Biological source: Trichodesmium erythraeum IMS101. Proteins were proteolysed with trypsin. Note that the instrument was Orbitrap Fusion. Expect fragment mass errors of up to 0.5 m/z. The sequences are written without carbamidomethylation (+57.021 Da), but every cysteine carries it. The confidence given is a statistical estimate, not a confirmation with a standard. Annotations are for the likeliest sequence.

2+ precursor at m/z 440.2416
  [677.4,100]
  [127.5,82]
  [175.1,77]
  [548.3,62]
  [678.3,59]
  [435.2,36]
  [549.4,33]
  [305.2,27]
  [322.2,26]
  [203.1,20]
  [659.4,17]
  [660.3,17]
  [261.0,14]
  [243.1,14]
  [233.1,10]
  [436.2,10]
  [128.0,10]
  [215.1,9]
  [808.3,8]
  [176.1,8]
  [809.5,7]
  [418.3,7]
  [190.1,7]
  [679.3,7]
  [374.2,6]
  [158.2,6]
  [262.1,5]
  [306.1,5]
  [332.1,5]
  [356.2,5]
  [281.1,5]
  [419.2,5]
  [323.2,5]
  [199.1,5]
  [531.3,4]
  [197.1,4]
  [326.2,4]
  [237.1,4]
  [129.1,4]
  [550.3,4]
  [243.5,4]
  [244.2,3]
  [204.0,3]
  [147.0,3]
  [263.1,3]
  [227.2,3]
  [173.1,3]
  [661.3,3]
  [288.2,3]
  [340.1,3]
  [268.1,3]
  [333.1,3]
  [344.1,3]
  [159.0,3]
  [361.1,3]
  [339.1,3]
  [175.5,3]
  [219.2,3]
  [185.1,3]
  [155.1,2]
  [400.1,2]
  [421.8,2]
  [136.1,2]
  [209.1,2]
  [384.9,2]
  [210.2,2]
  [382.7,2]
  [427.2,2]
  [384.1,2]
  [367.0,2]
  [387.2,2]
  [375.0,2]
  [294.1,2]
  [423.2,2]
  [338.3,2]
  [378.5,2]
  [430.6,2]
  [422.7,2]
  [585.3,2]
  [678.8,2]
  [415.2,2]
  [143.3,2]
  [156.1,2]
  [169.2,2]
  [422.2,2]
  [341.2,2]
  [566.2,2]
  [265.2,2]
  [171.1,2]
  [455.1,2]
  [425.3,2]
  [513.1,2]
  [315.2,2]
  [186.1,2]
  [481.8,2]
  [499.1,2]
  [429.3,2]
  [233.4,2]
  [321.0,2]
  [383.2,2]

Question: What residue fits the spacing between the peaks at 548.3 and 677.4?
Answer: gap=129.1; residue=glutamate (E); residue mass=129.0

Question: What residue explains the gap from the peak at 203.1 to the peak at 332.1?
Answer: The residue matching the gap of 129.0 is glutamate (E), residue mass 129.0.

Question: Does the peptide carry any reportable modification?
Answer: Modifications to report: none.

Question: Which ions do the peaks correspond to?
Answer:
  322.2 y2
  435.2 y3
  548.3 y4
  677.4 y5
  808.3 y6
  203.1 b2
  332.1 b3
  305.2 y2-17
  418.3 y3-17
  531.3 y4-17
  659.4 y5-18
  427.2 b4-18
  175.1 y1 or a2
  436.2 y3 isotope

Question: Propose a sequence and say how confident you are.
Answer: AMELLFR
Confidence: 99%
Next best: n/a

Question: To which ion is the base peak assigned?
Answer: m/z 677.4 is identified as y5, representing the last 5 residues (ELLFR), charge 1+.

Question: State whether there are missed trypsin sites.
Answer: No missed sites.